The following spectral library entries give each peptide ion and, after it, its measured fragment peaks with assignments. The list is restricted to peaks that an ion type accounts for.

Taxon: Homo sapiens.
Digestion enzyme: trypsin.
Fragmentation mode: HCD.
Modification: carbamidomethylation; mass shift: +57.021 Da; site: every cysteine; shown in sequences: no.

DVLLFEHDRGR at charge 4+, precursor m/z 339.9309
110.072:0.042 imm H
120.081:0.159 imm F
175.119:0.030 y1
187.108:0.628 a2
194.624:0.041 y3++
199.181:0.205 internal-LL-CO
215.102:0.066 b2
227.176:0.052 internal-LL
232.140:0.032 y2
253.092:0.033 internal-HD
306.151:0.038 y7+++
312.154:0.085 y5-NH3++
320.668:0.146 y5++
343.846:0.043 y8+++
376.185:0.048 y6-H2O++
376.679:0.045 y6-NH3++
385.189:0.144 y6++
388.241:0.078 y3
449.718:0.029 y7-H2O++
450.212:0.079 y7-NH3++
458.723:1.000 y7++
486.243:0.043 y4-NH3
506.756:0.034 y8-NH3++
515.266:0.390 y8++
529.203:0.047 internal-FEHD
623.305:0.035 y5-NH3
Confidence in the match: very strong, 99%

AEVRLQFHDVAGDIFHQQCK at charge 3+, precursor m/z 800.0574
110.071:1.000 imm H
120.081:0.226 imm F
201.086:0.217 b2
307.143:0.604 y2
435.204:0.261 y3
491.274:0.215 b8++
548.782:0.767 b9++
563.267:0.255 y4
697.412:0.430 b6
700.317:0.580 y5
719.857:0.604 b13++
844.475:0.974 b7
960.487:0.187 y7
1203.558:0.862 y10
1302.622:0.490 y11
Confidence in the match: very strong, 99%

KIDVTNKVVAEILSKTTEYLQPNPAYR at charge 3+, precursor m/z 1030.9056
175.120:0.088 y1
216.135:0.118 internal-SK
357.215:0.101 b3
428.290:0.066 a4
456.285:0.106 b4
506.274:0.161 y4
557.332:0.064 b5
655.891:0.096 b12++
717.372:1.000 y6
799.473:0.113 b7
819.997:0.082 b15++
828.404:0.074 y7-NH3
845.431:0.408 y7
870.523:0.144 b16++
880.529:0.068 b8-H2O
898.540:0.096 b8
958.516:0.327 y8
985.566:0.103 b18++
997.608:0.123 b9
1024.909:0.069 prec-H2O+++
1025.236:0.165 prec-NH3+++
1067.097:0.069 b19++
1067.602:0.105 b19++ 13C
1068.637:0.065 b10
1121.580:0.305 y9
1187.675:0.151 b21++
1197.689:0.111 b11
1250.625:0.185 y10
1310.774:0.118 b12
1351.673:0.271 y11
1423.865:0.107 b13
1452.720:0.410 y12
1580.816:0.075 y13
1667.849:0.123 y14
Confidence in the match: very strong, 99%